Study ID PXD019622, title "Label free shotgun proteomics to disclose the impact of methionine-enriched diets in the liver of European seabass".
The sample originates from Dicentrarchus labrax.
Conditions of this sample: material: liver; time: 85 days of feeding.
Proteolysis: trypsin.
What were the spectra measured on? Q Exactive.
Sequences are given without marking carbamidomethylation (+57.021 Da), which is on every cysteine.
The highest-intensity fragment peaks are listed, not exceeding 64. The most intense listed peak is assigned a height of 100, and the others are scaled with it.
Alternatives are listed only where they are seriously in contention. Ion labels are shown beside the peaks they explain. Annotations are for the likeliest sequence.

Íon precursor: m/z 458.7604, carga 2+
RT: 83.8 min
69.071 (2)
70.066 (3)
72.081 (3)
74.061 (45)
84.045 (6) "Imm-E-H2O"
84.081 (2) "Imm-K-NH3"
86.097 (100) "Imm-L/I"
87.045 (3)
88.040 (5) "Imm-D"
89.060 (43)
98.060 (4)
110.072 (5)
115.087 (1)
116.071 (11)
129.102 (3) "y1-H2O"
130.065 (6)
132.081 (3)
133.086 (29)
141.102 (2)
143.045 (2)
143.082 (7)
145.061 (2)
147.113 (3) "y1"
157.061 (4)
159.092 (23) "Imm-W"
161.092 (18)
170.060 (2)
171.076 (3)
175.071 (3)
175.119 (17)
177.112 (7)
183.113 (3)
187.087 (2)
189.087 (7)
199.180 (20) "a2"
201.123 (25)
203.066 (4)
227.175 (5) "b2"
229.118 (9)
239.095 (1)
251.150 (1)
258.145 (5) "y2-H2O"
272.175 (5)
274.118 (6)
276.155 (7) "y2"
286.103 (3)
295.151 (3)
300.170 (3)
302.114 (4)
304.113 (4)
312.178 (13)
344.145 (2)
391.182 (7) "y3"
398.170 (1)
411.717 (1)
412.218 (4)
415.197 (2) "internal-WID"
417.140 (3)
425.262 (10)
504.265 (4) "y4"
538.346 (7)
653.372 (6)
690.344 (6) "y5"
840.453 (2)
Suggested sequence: ILWIDEK
Probability correct: 0.99
Molecular formula: C44H69N9O12
Theoretical neutral mass: 915.5066 Da
Protein: Alkylglycerone-phosphate synthase (agps, A0A8P4K9Y8)
Protein positions: 242-248
Probable second peptide in the scan: TSDLDWDLIHR/3 at m/z 457.56, with y1 175.119, b2 189.087, b3 304.113, y2 312.178, y3 425.262, y4 538.346, y5 653.372